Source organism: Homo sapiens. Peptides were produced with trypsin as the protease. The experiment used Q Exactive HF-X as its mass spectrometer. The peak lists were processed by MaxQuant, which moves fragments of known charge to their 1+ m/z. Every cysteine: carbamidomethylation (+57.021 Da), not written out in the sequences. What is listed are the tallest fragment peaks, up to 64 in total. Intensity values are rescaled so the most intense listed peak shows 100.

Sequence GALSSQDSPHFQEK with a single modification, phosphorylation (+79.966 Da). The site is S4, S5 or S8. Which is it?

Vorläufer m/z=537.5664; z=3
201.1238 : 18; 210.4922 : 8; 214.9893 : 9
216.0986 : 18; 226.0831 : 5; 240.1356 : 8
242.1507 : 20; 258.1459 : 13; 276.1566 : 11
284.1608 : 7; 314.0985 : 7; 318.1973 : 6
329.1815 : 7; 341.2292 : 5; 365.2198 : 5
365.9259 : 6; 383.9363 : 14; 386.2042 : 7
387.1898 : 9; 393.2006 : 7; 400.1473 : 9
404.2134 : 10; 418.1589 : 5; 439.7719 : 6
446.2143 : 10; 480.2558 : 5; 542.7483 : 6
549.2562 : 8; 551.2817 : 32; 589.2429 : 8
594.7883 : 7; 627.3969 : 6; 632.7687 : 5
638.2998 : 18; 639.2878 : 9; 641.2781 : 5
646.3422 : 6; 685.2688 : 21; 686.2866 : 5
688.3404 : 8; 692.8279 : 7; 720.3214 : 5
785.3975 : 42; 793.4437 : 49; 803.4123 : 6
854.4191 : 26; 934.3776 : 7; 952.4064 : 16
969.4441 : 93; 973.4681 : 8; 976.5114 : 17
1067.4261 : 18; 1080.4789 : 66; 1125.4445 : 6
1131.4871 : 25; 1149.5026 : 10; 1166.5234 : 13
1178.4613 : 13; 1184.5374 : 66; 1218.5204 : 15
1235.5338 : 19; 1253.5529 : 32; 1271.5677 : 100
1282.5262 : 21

Site assignment: S8 (GALSSQDS[Phospho]PHFQEK). y7 at 952.4064 and y8 at 1067.4261: consistent with S8, not with S5. A fit to y7 at 952.4064, y8 at 1067.4261 and y10 at 1282.5262 is obtained with S8 and not with S4.

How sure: high
Fragment matches: 201.1238 [int LS]; 216.0986 [int SQ]; 242.1507 [b3]; 258.1459 [y2-H2O]; 276.1566 [y2]; 329.1815 [b4]; 386.2042 [y3-H2O]; 387.1898 [y3-NH3]; 393.2006 [y6²⁺]; 404.2134 [y3]; 418.1589 [int SSQD]; 549.2562 [y9-H3PO4²⁺]; 551.2817 [y4]; 589.2429 [y9-H2O²⁺]; 639.2878 [int PHFQE]; 641.2781 [b7-H2O]; 685.2688 [y11²⁺]; 688.3404 [y5]; 692.8279 [y12-H3PO4²⁺]; 785.3975 [y6]; 854.4191 [y7-H3PO4]; 934.3776 [y7-H2O]; 952.4064 [y7]; 969.4441 [y8-H3PO4]; 1067.4261 [y8]; 1178.4613 [y9-NH3]; 1184.5374 [y10-H3PO4]; 1271.5677 [y11-H3PO4]; 1282.5262 [y10]